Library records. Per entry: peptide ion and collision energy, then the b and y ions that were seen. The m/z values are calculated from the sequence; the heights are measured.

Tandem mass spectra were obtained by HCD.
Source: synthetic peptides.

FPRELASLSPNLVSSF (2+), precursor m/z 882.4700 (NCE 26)
1) 166.086(12) "y1"
2) 245.128(1) "b2"
3) 253.118(20) "y2"
4) 340.150(21) "y3"
5) 401.230(3) "b3"
6) 439.219(12) "y4"
7) 457.758(1) "b8++"
8) 501.274(2) "b9++"
9) 530.272(2) "b4"
10) 549.801(2) "b10++"
11) 552.303(4) "y5"
12) 606.822(43) "b11++"
13) 643.356(8) "b5"
14) 663.364(100) "b12++"
15) 666.346(1) "y6"
16) 712.898(62) "b13++"
17) 714.393(18) "b6"
18) 756.414(22) "b14++"
19) 763.398(38) "y7"
20) 799.930(7) "b15++"
21) 801.425(7) "b7"
22) 808.936(3) "y15++"
23) 850.430(17) "y8"
24) 914.509(36) "b8"
25) 963.515(1) "y9"
26) 1001.541(58) "b9"
27) 1050.547(2) "y10"
28) 1098.594(1) "b10"
29) 1121.584(1) "y11"
30) 1212.637(11) "b11"
31) 1325.721(21) "b12"
32) 1424.790(21) "b13"
33) 1511.822(4) "b14"
34) 1519.812(1) "y14"

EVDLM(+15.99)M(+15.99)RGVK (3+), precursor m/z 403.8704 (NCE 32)
1) 147.113(90) "y1"
2) 229.118(46) "b2"
3) 230.156(5) "y4++"
4) 246.181(8) "y2"
5) 303.203(12) "y3"
6) 303.673(22) "y5++"
7) 377.191(69) "y6++"
8) 433.733(60) "y7++"
9) 491.246(100) "y8++"
10) 540.781(5) "y9++"
11) 606.339(22) "y5"
12) 753.375(21) "y6"

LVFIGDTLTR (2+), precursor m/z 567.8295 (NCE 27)
1) 175.119(2) "y1"
2) 213.160(52) "b2"
3) 276.167(2) "y2"
4) 360.228(30) "b3"
5) 388.219(2) "y7++"
6) 389.251(2) "y3"
7) 461.753(15) "y8++"
8) 473.312(3) "b4"
9) 490.298(10) "y4"
10) 511.287(1) "y9++"
11) 530.334(1) "b5"
12) 605.325(8) "y5"
13) 662.347(100) "y6"
14) 746.408(1) "b7"
15) 775.431(40) "y7"
16) 922.499(99) "y8"
17) 1021.568(5) "y9"

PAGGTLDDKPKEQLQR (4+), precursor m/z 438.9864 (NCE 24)
1) 169.097(28) "b2"
2) 175.119(21) "y1"
3) 226.119(12) "b3"
4) 381.216(62) "y9+++"
5) 384.188(25) "b5"
6) 403.875(8) "b12+++"
7) 419.558(12) "y10+++"
8) 449.759(86) "y7++"
9) 457.253(10) "y11+++"
10) 490.935(9) "y12+++"
11) 509.942(18) "y13+++"
12) 513.806(18) "y8++"
13) 528.950(75) "y14+++"
14) 552.629(100) "y15+++"
15) 571.320(27) "y9++"
16) 612.299(22) "b7"
17) 628.833(42) "y10++"
18) 685.375(29) "y11++"
19) 764.410(13) "y13++"
20) 792.921(13) "y14++"
21) 898.510(10) "y7"

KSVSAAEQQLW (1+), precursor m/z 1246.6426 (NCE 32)
1) 205.097(9) "y1"
2) 315.203(9) "b3"
3) 473.272(31) "b5"
4) 544.309(46) "b6"
5) 574.298(9) "y4"
6) 673.352(68) "b7"
7) 801.410(67) "b8"
8) 929.469(82) "b9"
9) 1042.553(100) "b10"